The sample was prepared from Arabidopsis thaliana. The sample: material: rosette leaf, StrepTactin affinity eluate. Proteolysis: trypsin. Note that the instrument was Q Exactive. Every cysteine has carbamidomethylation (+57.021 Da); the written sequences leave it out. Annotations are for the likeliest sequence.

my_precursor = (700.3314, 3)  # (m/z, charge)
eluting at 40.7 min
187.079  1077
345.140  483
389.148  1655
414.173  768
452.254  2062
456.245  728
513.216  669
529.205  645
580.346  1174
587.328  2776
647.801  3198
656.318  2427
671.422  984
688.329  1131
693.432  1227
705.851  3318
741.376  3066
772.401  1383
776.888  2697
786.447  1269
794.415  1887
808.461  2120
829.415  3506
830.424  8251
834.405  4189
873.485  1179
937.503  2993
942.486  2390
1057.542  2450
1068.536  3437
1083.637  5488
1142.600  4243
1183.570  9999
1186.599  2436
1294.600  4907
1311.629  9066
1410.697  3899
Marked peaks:
452.254: y4
580.346: y5
693.432: y6
808.461: y7
937.503: y8
1068.536: y9
1183.570: y10
1311.629: y11
656.318: y11^2
1410.697: y12
705.851: y12^2
741.376: y13^2
776.888: y14^2
834.405: y15^2
1294.600: y11-17
647.801: y11-17^2
414.173: b4-18
529.205: b5-18
389.148: SWD internal
Top hit: SASWDAAVQDMEDLKSFAK
Certainty: near certain, 99%
PTMs: none | Theoretical neutral mass: 2097.9677 Da | Mass error: +2.2 ppm | Stretches of unproven order: S1-W4, S16-K19